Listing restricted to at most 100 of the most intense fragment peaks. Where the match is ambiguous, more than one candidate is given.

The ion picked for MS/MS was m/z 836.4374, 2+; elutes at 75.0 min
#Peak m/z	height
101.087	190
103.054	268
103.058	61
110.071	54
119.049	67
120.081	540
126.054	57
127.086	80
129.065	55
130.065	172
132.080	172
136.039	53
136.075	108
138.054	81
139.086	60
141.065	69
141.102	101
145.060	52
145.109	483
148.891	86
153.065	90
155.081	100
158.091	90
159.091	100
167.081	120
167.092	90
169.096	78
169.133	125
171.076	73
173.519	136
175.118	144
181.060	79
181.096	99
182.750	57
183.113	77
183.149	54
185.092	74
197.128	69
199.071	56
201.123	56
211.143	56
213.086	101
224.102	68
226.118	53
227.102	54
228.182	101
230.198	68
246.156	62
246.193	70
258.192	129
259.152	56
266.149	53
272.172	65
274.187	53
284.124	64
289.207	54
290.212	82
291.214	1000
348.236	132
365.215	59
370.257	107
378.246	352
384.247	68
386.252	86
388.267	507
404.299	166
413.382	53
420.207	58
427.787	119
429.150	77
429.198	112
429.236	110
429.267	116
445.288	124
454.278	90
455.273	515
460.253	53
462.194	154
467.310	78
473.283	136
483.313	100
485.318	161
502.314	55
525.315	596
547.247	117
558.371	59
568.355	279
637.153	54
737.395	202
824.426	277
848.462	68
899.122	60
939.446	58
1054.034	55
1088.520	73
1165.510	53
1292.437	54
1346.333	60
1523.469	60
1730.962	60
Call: [iTRAQ4plex]-LQSLFDSPDFSK[iTRAQ4plex] (prob. 90%)
Elemental formula: C71[13C]6H118N16[15N]2O23 | Theoretical neutral mass: 1670.8759 Da | Mass error: -9.4 ppm | Explained intensity: 40% | Backbone bonds with an ion: 9 of 11 | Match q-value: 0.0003 | Protein match: Pigment epithelium-derived factor (SERPINF1, P36955) | Protein's organism: Homo sapiens | Order not fixed by the main ion series: L4-F5, P8-D9
Peak assignments: y1 at 291.214; y2 at 378.246; y3 at 525.315; y5 at 737.395; y6 at 824.426; y7 at 939.446; b1 at 258.192; b2 at 386.252; b3 at 473.283; b6 at 848.462; y1-NH3 at 274.187; b3-H2O at 455.273; b4-H2O at 568.355; a1 at 230.198; a3 at 445.288; imm. F at 120.081; tag ion at 145.109

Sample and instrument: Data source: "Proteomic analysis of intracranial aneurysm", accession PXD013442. Organism of origin: Homo sapiens. Sample conditions: material: brain vessel tissue; groups in itraq mix: control and three intracranial aneurysm subgroups (pooled). Protease: trypsin. Fragmentation was carried out by HCD, with LTQ Orbitrap as the instrument.